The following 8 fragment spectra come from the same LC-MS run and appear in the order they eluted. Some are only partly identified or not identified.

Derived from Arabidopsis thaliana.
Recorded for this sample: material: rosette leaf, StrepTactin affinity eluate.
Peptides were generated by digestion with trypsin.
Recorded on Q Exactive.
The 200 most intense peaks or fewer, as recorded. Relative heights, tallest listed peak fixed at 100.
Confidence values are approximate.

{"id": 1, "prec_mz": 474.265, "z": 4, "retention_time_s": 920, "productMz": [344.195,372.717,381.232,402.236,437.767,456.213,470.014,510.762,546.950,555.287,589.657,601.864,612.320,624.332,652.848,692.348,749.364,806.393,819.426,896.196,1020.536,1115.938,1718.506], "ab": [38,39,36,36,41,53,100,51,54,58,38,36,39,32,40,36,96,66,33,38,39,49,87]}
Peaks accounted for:
456.213  y_4
555.287  y_5
692.348  y_6
749.364  y_7
1020.536  y_10
510.762  y_10^2
624.332  y_12^2
819.426  y_15^2
381.232  b_6^2
437.767  b_7^2
601.864  b_11^2
372.717  b_6-NH3^2
470.014  precursor-NH3^4
Putative peptide: KKPH(cam)VNIGTIGHVDHGK, probability 0.25; or KK(cam)PHVNIGTIGHVDHGK, probability 0.20; or K(cam)KPHVNIGTIGHVDHGK, probability 0.15; or (cam)-KKPHVNIGTIGHVDHGK, probability 0.10
The doubt is over which residue is modified.

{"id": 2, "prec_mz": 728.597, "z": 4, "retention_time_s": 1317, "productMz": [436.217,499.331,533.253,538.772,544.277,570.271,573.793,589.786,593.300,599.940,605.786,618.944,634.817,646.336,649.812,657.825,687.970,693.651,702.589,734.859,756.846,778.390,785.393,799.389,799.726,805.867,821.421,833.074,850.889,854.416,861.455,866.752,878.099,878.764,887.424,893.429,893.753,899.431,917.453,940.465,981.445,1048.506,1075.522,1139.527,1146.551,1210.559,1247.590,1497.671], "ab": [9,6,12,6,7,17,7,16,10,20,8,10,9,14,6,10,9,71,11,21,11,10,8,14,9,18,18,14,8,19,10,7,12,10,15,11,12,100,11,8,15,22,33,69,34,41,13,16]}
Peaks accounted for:
821.421  y_6
981.445  y_7
1139.527  y_9
570.271  y_9^2
1210.559  y_10
605.786  y_10^2
1497.671  y_13
805.867  y_14^2
887.424  y_15^2
1048.506  y_18^2
899.431  y_24^3
917.453  y_7-CH4SO
1075.522  y_9-CH4SO
756.846  b_14-NH3^2
Putative peptide: SQAETGEIKGHYLN(deam)ATAGTC(cam)EEM(ox)IKR, probability 0.45; or SQAETGEIKGHYLN(deam)ATAGTC(cam)EEM(ox)LKR, probability 0.45
These differ only by I and L, which have the same mass.

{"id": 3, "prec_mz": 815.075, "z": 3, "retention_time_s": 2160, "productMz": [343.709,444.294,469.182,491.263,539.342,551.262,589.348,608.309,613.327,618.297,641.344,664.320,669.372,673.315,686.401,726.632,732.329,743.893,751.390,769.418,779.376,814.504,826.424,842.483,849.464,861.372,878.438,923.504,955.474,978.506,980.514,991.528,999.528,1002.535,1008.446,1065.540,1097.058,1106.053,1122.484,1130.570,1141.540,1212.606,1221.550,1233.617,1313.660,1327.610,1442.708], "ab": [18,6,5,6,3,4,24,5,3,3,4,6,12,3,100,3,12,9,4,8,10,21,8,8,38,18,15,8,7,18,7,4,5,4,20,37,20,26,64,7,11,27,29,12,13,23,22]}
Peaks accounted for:
589.348  y_5
686.401  y_6
343.709  y_6^2
849.464  y_7
978.506  y_8
1065.540  y_9
1212.606  y_10
1313.660  y_11
1442.708  y_12
1106.053  y_19^2
1130.570  b_10
669.372  y_6-NH3
1097.058  y_19-H2O^2
Putative peptide: MTPTKPM(ox)VVETFSEYPPLGRF, probability 0.80; or M(ox)TPTKPMVVETFSEYPPLGRF, probability 0.10
The doubt is over which residue is modified.

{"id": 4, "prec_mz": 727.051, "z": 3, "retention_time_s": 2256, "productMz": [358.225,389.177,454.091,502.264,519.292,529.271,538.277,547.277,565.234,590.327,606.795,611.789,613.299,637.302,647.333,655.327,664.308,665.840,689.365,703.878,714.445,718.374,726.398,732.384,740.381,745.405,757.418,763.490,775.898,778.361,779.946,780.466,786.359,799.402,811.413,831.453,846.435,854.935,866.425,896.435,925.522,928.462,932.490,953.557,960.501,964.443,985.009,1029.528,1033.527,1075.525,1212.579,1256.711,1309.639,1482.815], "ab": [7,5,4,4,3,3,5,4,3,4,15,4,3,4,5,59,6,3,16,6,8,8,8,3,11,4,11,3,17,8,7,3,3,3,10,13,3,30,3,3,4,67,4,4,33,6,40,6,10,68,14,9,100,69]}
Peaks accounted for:
647.333  y_5
718.374  y_6
831.453  y_7
960.501  y_8
1075.525  y_9
538.277  y_9^2
1212.579  y_10
606.795  y_10^2
1309.639  y_11
655.327  y_11^2
740.381  y_13^2
775.898  y_14^2
811.413  y_15^2
854.935  y_16^2
928.462  y_17^2
985.009  y_18^2
1033.527  y_19^2
757.418  b_8
529.271  y_9-H2O^2
665.840  b_13-H2O^2
Putative peptide: IPLFSAAGLPHN(deam)EIAAQIC(cam)R, probability 0.99
Chemical formula: C97H155N27O28S

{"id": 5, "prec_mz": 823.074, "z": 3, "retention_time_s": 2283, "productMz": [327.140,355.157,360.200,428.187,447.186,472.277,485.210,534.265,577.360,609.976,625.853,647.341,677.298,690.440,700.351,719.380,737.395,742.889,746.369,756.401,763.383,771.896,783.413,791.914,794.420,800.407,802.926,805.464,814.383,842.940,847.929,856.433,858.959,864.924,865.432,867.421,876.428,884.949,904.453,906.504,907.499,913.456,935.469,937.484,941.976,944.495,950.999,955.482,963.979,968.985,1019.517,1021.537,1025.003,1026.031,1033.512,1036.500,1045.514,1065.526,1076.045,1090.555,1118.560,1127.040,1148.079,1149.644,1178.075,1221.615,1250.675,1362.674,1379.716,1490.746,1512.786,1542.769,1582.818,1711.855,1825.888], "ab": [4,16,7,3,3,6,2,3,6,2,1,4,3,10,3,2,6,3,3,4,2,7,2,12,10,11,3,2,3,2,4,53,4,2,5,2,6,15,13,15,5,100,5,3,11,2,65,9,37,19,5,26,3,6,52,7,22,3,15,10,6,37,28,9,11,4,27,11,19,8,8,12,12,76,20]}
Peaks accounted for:
690.440  y_6
805.464  y_7
906.504  y_8
1021.537  y_9
1149.644  y_10
1250.675  y_11
625.853  y_11^2
1379.716  y_12
1542.769  y_13
771.896  y_13^2
864.924  y_14^2
1825.888  y_15
913.456  y_15^2
963.979  y_16^2
1045.514  y_17^2
1127.040  y_18^2
1362.674  y_12-NH3
763.383  y_13-NH3^2
1711.855  y_14-NH3
904.453  y_15-H2O^2
955.482  y_16-NH3^2
1036.500  y_17-H2O^2
447.186  internal PE(cam)Y
Putative peptide: LTYYTPE(cam)YETKDTDILAAFR, probability 0.90
Chemical formula: C113H167N25O37

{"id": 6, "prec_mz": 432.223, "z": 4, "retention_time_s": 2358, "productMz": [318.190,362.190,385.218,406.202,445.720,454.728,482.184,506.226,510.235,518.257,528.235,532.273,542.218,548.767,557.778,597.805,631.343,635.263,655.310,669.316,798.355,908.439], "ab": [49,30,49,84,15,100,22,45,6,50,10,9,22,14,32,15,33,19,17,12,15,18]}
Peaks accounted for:
518.257  y_4
631.343  y_5
597.805  y_10^2
655.310  y_11^2
532.273  b_5
798.355  b_7
385.218  y_3-H2O
Putative peptide: AVFVDLEPTVIDEVR with an aluminium ion in place of three protons (+23.958 Da) (unlocalised), probability 0.40

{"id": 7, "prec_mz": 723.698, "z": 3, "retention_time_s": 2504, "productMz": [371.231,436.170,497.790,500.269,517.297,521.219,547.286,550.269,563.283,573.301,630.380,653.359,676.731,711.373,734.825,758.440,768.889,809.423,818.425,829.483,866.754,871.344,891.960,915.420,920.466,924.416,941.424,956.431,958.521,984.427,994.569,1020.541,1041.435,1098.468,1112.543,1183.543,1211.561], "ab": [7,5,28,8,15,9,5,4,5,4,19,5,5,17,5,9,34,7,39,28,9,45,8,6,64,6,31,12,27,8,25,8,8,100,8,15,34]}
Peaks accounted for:
517.297  y_4
630.380  y_5
758.440  y_6
829.483  y_7
958.521  y_8
871.344  b_8
984.427  b_9
1041.435  b_10
1098.468  b_11
1211.561  b_12
371.231  y_3-H2O
500.269  y_4-NH3
956.431  a_9
Putative peptide: APLESYADIGGLEAQIQEIK plus an aluminium ion in place of three protons (+23.958 Da), site not determined, probability 0.40

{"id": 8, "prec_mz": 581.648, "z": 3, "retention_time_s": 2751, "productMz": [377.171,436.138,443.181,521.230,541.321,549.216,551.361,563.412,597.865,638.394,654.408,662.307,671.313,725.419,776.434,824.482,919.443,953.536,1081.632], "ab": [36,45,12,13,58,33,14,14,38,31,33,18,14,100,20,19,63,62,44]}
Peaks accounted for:
551.361  y_4
638.394  y_5
725.419  y_6
824.482  y_7
953.536  y_8
1081.632  y_9
541.321  y_9^2
597.865  y_10^2
654.408  y_11^2
776.434  y_13^2
436.138  b_3
549.216  b_4
662.307  b_5
919.443  b_7
521.230  a_4
Putative peptide: (fo)-YDEIIKEVSSYLKK, probability 0.85
Chemical formula: C80H127N17O26